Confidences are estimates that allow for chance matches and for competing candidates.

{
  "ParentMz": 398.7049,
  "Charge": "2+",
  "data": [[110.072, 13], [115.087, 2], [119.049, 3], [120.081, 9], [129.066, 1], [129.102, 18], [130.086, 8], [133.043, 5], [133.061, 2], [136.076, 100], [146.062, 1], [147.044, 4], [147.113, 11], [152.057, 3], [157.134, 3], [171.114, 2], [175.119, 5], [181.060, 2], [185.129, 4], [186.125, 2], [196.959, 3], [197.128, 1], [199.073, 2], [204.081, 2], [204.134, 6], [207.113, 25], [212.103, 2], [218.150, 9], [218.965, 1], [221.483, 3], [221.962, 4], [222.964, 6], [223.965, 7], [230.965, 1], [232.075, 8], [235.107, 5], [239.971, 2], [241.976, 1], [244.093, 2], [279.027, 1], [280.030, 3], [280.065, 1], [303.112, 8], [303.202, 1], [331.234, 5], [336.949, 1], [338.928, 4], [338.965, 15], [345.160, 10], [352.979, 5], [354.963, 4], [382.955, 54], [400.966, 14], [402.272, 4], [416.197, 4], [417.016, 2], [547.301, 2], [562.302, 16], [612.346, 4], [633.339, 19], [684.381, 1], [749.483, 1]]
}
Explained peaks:
147.113 y1+
218.150 y2+
331.234 y3+
402.272 y4+
562.302 y5+
633.339 y6+
235.107 b2+
129.102 y1-H2O+
130.086 y1-NH3+
207.113 a2+
157.134 internal-AL-CO
185.129 internal-AL
204.081 internal-AC[Carbamidomethyl]-CO
232.075 internal-AC[Carbamidomethyl]
303.112 internal-AC[Carbamidomethyl]A
345.160 internal-C[Carbamidomethyl]AL
416.197 internal-AC[Carbamidomethyl]AL
133.043 imm. C(cam)
136.076 imm. Y
Peptide call: YAC[Carbamidomethyl]ALAK
Assignment confidence: near certain
Alternative assignments: nothing close
Chemical formula: C35H57N9O10S | Bond coverage: 6 of 6 | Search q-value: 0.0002 | Measured neutral mass: 795.395 Da | Stretches of unproven order: none

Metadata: The protease used was trypsin. These spectra were measured on Orbitrap Fusion. Peaks come from MaxQuant's processed lists, in which most multiply charged fragments are given as 1+.